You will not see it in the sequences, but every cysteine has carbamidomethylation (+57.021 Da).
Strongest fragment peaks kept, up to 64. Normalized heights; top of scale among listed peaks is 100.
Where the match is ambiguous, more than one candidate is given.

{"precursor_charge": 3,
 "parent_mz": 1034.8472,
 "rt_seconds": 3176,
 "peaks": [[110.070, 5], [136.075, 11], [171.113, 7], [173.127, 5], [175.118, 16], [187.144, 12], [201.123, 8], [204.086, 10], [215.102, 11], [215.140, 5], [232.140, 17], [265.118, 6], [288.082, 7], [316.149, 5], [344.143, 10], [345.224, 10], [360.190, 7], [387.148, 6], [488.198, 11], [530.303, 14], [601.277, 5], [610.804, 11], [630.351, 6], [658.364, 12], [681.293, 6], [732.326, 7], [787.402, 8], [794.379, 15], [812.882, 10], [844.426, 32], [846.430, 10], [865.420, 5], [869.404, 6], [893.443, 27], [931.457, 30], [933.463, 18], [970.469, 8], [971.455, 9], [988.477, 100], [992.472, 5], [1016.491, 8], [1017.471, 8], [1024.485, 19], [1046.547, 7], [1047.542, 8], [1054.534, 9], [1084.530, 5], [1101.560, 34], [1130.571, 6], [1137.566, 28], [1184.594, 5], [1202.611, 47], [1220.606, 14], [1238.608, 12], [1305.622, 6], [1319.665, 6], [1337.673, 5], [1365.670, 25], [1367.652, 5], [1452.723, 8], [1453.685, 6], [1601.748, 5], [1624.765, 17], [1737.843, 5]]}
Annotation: y1+ (175.118); y2+ (232.140); y3+ (345.224); y5+ (530.303); y6+ (658.364); y7+ (787.402); y8+ (844.426); y9+ (931.457); y10+ (988.477); y11+ (1101.560); y12+ (1202.611); y13+ (1365.670); b2+ (171.113); b7+ (681.293); b8+ (794.379); b9+ (893.443); b10+ (1024.485); b11+ (1137.566); b12+ (1238.608); b13+ (1337.673); b14+ (1452.723); b16+ (1624.765); b16++ (812.882); b17+ (1737.843); y10-H2O+ (970.469); y10-NH3+ (971.455); y11-NH3+ (1084.530); y12-H2O+ (1184.594); b12-H2O+ (1220.606); b12-H2O++ (610.804); b13-H2O+ (1319.665); b19-H2O++ (992.472); internal-TV-CO (173.127); internal-LT-CO (187.144); internal-TV (201.123); internal-VD (215.102); internal-LT (215.140); internal-YT (265.118); internal-DGD (288.082); internal-TVD (316.149); internal-VDGD (387.148); imm(H) (110.070); imm(Y) (136.075)
Suggested sequence: VASGNDHLVMLTVDGDLYTLGSGEQGQLGR
How sure: secure
Molecular formula: C131H212N38O47S
Calculated mass: 3101.5088 Da
Precursor mass error: +3.5 ppm
Intensity explained: 80%
Protein match: Regulator of chromosome condensation (RCC1, A0A3Q1LX10)
Residues: 213-242
Observed mass: 3101.520 Da

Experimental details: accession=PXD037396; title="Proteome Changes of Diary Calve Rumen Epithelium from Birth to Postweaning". organism=Bos taurus. Sample conditions: strain: Holstein; material: rumen epithelium. The enzyme used for digestion was trypsin. Mass spectrometer Q Exactive HF, fragmentation HCD.